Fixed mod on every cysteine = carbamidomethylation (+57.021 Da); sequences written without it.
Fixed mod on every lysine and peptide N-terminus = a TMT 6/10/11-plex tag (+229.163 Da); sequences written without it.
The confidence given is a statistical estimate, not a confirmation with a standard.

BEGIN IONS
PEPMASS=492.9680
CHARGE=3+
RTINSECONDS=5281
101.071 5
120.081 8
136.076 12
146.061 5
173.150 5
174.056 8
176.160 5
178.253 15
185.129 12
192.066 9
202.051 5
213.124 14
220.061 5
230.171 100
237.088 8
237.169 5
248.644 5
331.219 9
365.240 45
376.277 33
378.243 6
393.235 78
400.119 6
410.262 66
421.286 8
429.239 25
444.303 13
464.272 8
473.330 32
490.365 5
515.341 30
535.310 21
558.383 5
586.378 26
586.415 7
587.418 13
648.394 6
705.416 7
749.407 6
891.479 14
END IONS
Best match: YAAIGADLPK (very high)
Chemical formula: C63[13C]8H115N13[15N]2O18
Error: +4.6 ppm
Intensity explained: 53%
Bond coverage: 8 of 9
From protein: ATP-dependent zinc metalloprotease FtsH (ftsH, B8G231)
Organism: Desulfitobacterium hafniense
Stretches of unproven order: A6-D7
Marked peaks: 230.17 = tag ion, 393.24 = b1, 365.24 = a1, 376.28 = y1, 473.33 = y2, 535.31 = b3, 891.48 = b7, 136.08 = imm. Y, 464.27 = b2, 705.42 = b5, 586.42 = y3, 648.39 = b4, 237.17 = y2 2+

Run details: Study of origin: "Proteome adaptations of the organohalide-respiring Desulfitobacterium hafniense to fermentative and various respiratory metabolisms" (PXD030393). Sample source (organism): Desulfitobacterium hafniense DCB-2. Conditions of this sample: strain: DCB-2; material: cells; extract: OFF-Gel peptide fraction; fraction: 06. Proteolysis: trypsin. Peptides were fragmented with HCD and the spectra were recorded on Orbitrap Fusion Lumos.